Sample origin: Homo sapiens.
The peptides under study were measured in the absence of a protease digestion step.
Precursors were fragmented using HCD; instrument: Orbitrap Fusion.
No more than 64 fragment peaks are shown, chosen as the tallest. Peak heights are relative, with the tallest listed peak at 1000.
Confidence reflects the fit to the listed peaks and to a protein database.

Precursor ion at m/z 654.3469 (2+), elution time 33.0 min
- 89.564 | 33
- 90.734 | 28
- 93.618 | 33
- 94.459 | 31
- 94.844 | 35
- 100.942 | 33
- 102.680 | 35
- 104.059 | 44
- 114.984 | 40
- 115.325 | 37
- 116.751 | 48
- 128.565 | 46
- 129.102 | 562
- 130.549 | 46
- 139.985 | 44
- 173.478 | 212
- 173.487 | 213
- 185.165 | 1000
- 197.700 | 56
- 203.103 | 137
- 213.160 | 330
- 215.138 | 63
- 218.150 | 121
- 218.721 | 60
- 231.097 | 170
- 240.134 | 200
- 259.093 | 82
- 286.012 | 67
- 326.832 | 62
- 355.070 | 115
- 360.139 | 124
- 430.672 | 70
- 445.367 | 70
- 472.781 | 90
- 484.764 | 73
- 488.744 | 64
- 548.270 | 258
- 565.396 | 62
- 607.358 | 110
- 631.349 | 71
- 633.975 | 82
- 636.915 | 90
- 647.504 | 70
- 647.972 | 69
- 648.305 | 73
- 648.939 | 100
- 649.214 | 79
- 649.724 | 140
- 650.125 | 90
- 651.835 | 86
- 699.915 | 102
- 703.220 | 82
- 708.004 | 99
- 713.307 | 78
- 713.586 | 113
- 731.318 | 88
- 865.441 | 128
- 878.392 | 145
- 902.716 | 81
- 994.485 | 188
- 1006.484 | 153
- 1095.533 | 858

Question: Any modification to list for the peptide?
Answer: No, none to report.

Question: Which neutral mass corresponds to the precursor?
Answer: In daltons, 1306.679, from (m/z − 1.00728) × 2.

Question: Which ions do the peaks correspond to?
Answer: y2 = 218.150, y5 = 607.358, y7 = 865.441, y8 = 994.485, y9 = 1095.533, y9++ = 548.270, b2 = 213.160, y8-H2O++ = 488.744, a2 = 185.165, internal TEE = 360.139

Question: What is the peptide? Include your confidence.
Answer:
- VITEEEKNFKA - 99%

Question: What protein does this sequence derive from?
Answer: Large ribosomal subunit protein eL13 (RPL13, P26373), residues 168 to 178.

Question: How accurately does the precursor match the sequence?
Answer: Expected m/z 654.3457; deviation +1.8 ppm.

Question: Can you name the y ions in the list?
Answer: y2, y5, y7, y8 and y9.

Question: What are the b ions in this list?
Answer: b2.